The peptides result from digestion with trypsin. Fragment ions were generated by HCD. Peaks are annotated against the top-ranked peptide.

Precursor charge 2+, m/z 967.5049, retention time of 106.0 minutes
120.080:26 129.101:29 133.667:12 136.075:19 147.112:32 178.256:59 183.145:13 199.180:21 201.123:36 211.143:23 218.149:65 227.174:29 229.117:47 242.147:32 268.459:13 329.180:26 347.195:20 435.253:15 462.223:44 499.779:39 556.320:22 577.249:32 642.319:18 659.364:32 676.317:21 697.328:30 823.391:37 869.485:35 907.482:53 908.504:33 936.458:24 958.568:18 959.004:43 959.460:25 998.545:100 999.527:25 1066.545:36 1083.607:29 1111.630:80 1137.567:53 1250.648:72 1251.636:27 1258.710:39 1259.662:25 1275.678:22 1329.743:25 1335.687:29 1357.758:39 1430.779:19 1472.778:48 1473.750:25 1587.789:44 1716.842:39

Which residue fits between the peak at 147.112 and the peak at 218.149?
A gap of 71.037 fits alanine (A), residue mass 71.037.

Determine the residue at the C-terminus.
It is lysine (K).

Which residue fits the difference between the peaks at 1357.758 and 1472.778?
Measured gap 115.020 versus residue mass 115.027: a match to aspartate (D).

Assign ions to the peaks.
998.545 b8; 1111.630 b9; 218.149 y2; 1472.778 b12; 1587.789 b13; 462.223 y4; 959.004 precursor-NH3 2+; 1716.842 b14; 499.779 b8 2+; 1357.758 b11; 1258.710 b10; 823.391 y7; 201.123 y2-NH3; 869.485 b7; 577.249 y5; 147.112 y1; 659.364 b5; 129.101 y1-H2O; 120.080 imm. F; 329.180 y3-H2O; 936.458 y8; 211.143 int(PL); 556.320 b9 2+; 676.317 y6; 347.195 y3

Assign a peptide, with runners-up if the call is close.
RFLQNPLEIFVDDEAK (confidence 99%)

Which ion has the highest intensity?
What appears at m/z 998.545 is b8, namely the first 8 residues (RFLQNPLE), charge 1+.

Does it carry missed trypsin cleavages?
1 missed: after R1.

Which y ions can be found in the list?
y1, y2, y3, y4, y5, y6, y7 and y8.

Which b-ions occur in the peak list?
b5, b7, b8, b9, b10, b11, b12, b13 and b14.